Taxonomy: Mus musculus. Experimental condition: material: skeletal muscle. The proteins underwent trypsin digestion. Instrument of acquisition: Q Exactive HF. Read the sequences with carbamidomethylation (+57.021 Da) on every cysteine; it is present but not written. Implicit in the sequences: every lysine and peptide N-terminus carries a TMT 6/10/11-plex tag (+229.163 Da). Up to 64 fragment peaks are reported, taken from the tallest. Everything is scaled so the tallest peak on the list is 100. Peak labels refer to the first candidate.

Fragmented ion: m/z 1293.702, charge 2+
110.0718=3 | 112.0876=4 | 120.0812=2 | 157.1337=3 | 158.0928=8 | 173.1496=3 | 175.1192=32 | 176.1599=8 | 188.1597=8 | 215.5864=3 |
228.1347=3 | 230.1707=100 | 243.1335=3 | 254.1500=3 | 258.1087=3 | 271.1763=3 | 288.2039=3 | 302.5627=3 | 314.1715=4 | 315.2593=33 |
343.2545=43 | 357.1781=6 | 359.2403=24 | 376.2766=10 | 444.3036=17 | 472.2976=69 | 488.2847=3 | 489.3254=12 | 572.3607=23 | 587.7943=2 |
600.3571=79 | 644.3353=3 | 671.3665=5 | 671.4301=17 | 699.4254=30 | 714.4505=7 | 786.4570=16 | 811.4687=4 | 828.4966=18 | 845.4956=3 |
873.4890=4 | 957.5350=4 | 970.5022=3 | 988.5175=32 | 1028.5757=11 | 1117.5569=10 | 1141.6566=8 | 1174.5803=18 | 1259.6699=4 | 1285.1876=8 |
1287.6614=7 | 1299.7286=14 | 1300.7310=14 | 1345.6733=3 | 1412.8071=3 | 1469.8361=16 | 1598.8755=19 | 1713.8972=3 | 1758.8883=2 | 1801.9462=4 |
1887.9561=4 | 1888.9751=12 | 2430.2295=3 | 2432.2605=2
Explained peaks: {"y1 +R": 175.1192, "y2 +L": 288.2039, "y3 +A": 359.2403, "y4 +E": 488.2847, "y6 +LL": 714.4505, "y7 +N": 828.4966, "y8 +E": 957.5350, "y9 +A": 1028.5757, "y10 +L": 1141.6566, "y12 +GT": 1299.7286, "y13 +I": 1412.8071, "y14 +G": 1469.8361, "y15 +E": 1598.8755, "y16 +D": 1713.8972, "y18 +SS": 1887.9561, "b1 +L": 343.2545, "b2 +E": 472.2976, "b3 +Q": 600.3571, "b4 +V": 699.4254, "b5 +S": 786.4570, "b6 +S": 873.4890, "b7 +D": 988.5175, "b8 +E": 1117.5569, "b9 +G": 1174.5803, "b10 +I": 1287.6614, "b15": 1758.8883, "y1-17": 158.0928, "y2-17": 271.1763, "y7-17": 811.4687, "b7-18": 970.5022, "a1": 315.2593, "a2": 444.3036, "a3": 572.3607, "a4": 671.4301, "a6": 845.4956, "a10": 1259.6699, "precursor-17(2+)": 1285.1876, "int. QV": 228.1347, "int. LE": 243.1335, "int. EQ": 258.1087, "int. LAE": 314.1715, "int. EQV": 357.1781, "imm. R-17": 112.0876, "intact tag": 230.1707, "y12 M+1": 1300.7310}
Likeliest peptide: LEQVSSDEGIGTLAENLLEALR (0.99)
Formula: C108[13C]4H189N28[15N]O40; Monoisotopic mass: 2585.3751 Da; Share of listed intensity explained: 89%; Measured neutral mass: 2585.389 Da